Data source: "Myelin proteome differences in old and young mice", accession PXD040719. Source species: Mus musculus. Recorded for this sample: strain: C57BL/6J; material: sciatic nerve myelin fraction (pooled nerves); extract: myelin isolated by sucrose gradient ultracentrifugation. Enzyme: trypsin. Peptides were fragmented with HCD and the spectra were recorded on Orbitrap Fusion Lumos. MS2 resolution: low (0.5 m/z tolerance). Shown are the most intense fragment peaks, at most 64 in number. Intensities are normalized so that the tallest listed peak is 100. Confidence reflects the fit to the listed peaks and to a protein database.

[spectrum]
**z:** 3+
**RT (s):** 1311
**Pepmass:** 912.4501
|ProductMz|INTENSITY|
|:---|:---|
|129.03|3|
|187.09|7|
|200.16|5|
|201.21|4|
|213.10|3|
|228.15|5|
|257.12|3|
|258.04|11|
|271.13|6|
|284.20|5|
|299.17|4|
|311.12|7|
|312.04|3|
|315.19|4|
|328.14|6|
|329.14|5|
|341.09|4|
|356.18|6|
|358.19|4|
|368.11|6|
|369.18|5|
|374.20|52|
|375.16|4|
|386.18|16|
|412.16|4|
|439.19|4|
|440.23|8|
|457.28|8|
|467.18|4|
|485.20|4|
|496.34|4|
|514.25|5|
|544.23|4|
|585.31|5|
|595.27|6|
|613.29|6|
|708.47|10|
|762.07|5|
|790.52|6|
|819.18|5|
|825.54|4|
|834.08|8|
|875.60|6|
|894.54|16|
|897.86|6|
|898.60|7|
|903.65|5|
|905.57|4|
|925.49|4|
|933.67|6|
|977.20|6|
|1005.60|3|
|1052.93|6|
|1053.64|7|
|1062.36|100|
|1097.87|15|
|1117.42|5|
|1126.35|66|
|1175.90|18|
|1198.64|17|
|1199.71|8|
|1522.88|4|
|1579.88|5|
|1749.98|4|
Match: GEAGAVGAP[Oxidation]GSAGASGPGGLP[Oxidation]GERGAAGIP[Oxidation]GGK [0.75]
Measured neutral mass: 2734.328 Da
Labelled peaks:
b3 258.04
b4 315.19
y4-H2O 356.18
a5 358.19
b5-H2O 368.11
y4 374.20
y4 isotope 375.16
b5 386.18
a6 457.28
b6-H2O 467.18
b6 485.20
a7 514.25
y6 544.23
a8 585.31
b8-H2O 595.27
b8 613.29
y25^3+ or b9-H2O 708.47
y17^2+ 762.07
y18^2+ 790.52
y19^2+ 834.08
y22^2+ 933.67
y23^2+ 977.20
y24^2+ 1005.60
y25^2+ 1062.36
y26^2+ 1097.87
y27^2+ 1126.35
y28^2+ 1175.90
y13 1198.64
y13 isotope 1199.71
y17 1522.88
y18 1579.88